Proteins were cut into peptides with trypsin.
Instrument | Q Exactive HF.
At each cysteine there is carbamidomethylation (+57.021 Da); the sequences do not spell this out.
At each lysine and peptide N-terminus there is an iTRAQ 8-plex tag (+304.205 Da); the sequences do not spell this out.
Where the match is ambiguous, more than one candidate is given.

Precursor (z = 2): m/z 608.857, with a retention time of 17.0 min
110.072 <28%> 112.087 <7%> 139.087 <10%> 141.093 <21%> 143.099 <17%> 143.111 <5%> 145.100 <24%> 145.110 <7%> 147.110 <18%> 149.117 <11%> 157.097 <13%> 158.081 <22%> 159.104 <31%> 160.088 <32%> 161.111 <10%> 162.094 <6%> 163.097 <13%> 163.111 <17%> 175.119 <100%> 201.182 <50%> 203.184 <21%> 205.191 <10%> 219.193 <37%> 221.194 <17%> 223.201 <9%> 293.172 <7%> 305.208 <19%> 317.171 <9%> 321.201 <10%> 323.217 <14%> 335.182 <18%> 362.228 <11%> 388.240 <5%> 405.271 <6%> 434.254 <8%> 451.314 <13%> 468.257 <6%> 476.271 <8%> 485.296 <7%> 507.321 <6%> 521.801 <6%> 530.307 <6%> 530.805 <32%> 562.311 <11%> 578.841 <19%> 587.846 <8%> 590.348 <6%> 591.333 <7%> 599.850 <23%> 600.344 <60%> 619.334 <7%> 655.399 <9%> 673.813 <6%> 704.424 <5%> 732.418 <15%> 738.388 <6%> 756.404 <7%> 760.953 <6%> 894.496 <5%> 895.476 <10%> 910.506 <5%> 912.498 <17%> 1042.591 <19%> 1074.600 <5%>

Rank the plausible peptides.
{"GAEGLPGRR": "95%"}

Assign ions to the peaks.
- 175.12: y(1)
- 600.34: precursor-NH3++
- 599.85: precursor-H2O++
- 1042.59: b(8)
- 732.42: b(5)
- 562.31: b(3)
- 362.23: b(1)
- 655.40: y(6)
- 112.09: R-NH3 immonium
- 485.30: y(4)
- 619.33: b(4)
- 405.27: a(2)
- 521.80: b(8)++
- 704.42: a(5)
- 388.24: y(3)